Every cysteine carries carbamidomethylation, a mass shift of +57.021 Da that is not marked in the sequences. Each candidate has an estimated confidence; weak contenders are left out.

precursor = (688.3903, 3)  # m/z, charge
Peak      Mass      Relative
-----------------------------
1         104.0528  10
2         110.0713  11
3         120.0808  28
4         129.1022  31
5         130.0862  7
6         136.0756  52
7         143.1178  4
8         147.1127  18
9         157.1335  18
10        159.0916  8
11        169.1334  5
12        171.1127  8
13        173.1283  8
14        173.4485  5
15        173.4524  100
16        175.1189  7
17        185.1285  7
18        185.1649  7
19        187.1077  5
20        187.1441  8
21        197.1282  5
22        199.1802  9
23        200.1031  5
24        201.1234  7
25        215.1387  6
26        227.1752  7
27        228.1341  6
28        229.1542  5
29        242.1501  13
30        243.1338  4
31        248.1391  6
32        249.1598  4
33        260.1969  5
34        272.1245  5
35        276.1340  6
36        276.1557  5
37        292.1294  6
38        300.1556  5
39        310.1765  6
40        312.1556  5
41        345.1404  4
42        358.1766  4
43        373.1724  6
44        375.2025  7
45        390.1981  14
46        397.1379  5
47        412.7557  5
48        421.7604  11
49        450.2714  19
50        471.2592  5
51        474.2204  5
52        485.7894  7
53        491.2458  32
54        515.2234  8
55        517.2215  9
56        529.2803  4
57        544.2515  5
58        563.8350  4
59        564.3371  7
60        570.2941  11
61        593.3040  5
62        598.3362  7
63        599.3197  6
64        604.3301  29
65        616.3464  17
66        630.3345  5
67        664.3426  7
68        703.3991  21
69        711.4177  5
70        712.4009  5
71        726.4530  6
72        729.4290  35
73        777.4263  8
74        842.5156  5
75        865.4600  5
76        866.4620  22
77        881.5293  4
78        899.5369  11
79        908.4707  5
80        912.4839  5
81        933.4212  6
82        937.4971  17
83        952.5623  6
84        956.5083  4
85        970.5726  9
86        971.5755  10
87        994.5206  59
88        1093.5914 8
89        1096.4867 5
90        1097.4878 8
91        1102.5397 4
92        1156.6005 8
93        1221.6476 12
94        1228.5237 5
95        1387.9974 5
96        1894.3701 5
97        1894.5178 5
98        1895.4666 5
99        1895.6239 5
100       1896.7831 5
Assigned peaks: 120.08 imm F, 129.10 y1-H2O, 130.09 y1-NH3, 136.08 imm Y, 143.12 internal IG-CO, 147.11 y1, 157.13 internal AL-CO, 171.11 internal IG, 185.13 internal AL, 187.14 internal LT-CO, 197.13 internal LT-H2O, 199.18 internal LI-CO, 215.14 internal LT, 227.18 internal LI, 228.13 internal GAV, 242.15 internal IGA, 248.14 a2, 276.13 b2, 276.16 y2, 292.13 internal GAY, 345.14 internal TNE, 358.18 b3-NH3, 373.17 y3-NH3, 375.20 b3, 390.20 y3, 471.26 b4-NH3, 474.22 y4-NH3, 491.25 y4, 598.34 b6-H2O, 599.32 b6-NH3, 604.33 y5, 616.35 b6, 703.40 y6, 711.42 b7-H2O, 712.40 b7-NH3, 729.43 b7, 842.52 b8, 866.46 y7, 881.53 b9-H2O, 899.54 b9, 937.50 y8, 952.56 b10-H2O, 970.57 b10, 971.58 b10 iso1, 994.52 y9, 1093.59 y10, 1221.65 y12
Ranking:
1) QFVIGALIGAVGAYVLTNEK, probability 0.99
Elemental formula: C96H155N23O27; Monoisotopic mass: 2062.1463 Da; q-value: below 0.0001; From protein: YtxH domain-containing protein (SMUL_2749, A0AA86DZ51); Taxon: Sulfurospirillum multivorans; Neutral mass: 2062.149 Da; Residues whose order the peaks leave open: Q1-F2, I4-A6

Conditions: The study covers Sulfurospirillum multivorans and Sulfurospirillum cavolei NBRC 109482. Recorded for this sample: material: cells; extract: crude extract, short SDS gel cleanup. Peptides were generated by digestion with trypsin. MS instrument: Orbitrap Fusion | fragmentation: HCD.